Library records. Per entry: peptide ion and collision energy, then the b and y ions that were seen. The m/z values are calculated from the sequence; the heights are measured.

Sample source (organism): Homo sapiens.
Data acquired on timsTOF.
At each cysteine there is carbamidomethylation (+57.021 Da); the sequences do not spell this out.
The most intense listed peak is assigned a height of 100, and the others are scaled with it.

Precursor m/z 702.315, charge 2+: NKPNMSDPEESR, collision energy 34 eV
262.1510 88 y2
340.1979 63 b3
454.2408 67 b4
520.2361 25 y4
585.2814 60 b5
617.2889 100 y5
732.3159 79 y6
787.3403 76 b7
819.3479 60 y7
950.3884 42 y8
1013.4357 38 b9
1064.4313 40 y9
1142.4783 44 b10
1161.4841 81 y10

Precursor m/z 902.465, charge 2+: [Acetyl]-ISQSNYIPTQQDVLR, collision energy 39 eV
572.2675 83 b5
735.3308 63 b6
848.4149 67 b7
859.4632 100 y7
956.5160 85 y8
1069.6000 27 y9

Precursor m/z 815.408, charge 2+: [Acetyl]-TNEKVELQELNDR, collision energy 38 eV
258.1085 34 b2
387.1510 81 b3
515.2460 50 b4
517.2729 90 y4
614.3144 61 b5
646.3155 36 y5
743.3570 44 b6
774.3741 46 y6
887.4581 67 y7
1016.5007 64 y8
1115.5691 100 y9
1243.6641 62 y10
1455.6962 29 b12